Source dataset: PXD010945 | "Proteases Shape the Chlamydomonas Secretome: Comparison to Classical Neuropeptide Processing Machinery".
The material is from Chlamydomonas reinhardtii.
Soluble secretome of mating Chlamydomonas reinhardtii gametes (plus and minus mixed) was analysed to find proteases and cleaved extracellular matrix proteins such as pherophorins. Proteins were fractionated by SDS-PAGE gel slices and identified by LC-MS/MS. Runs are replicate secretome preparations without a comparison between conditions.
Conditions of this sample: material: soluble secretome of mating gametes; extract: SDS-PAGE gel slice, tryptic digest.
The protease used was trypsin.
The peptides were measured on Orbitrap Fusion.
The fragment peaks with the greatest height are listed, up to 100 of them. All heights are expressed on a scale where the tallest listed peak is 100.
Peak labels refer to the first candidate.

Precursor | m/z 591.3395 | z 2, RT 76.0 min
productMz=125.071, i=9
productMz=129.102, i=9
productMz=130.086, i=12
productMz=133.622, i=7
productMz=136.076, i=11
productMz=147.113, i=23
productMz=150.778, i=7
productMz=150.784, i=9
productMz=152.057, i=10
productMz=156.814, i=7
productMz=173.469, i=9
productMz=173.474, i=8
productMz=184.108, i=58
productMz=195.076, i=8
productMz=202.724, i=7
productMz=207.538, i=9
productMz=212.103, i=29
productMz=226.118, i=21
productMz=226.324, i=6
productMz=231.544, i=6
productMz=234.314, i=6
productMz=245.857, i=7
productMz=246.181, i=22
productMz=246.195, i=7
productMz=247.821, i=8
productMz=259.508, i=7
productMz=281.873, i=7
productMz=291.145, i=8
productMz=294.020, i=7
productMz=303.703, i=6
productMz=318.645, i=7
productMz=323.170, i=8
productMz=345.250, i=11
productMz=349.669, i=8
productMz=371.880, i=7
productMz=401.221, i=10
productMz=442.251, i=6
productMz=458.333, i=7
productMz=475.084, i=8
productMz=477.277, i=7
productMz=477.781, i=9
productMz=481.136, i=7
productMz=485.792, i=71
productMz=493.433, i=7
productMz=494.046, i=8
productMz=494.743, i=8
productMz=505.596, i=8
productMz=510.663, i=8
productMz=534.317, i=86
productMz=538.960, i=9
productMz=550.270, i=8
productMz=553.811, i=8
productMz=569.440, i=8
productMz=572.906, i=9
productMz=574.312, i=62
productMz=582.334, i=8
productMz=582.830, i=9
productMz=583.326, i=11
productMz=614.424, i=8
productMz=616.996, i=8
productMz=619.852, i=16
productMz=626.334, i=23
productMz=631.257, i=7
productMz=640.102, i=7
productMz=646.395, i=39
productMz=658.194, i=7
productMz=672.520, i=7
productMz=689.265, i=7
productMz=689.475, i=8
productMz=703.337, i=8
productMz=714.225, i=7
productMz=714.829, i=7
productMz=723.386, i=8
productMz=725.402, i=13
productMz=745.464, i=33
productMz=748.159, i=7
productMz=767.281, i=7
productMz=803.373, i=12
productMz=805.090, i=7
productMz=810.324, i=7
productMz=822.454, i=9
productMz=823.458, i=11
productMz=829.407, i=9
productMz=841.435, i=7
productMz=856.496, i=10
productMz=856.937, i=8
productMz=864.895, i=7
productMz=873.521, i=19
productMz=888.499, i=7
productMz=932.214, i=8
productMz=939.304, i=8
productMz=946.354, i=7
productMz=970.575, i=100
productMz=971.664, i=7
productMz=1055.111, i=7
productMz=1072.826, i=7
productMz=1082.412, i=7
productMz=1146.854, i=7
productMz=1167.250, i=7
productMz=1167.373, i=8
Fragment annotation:
y1-H2O: 129.10
y1-NH3: 130.09
y1: 147.11
a2: 184.11
b2-NH3: 195.08
b2: 212.10
int PQ: 226.12
y2: 246.18
b3-H2O: 291.15
int PPQ: 323.17
y3: 345.25
int VGML: 401.22
y4: 458.33
y9-NH3²⁺: 477.28
y9²⁺: 485.79
y10²⁺: 534.32
prec-H2O²⁺: 582.33
prec-NH3²⁺: 582.83
int PQVGML: 626.33
y6: 646.40
y7: 745.46
y8-NH3: 856.50
y8: 873.52
y9: 970.58
Suggested sequence: NPPQVGMLVVK
Estimated confidence: secure, 99%
Modified residues: none | Intensity explained: 49% | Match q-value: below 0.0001 | Stretches of unproven order: G6-M7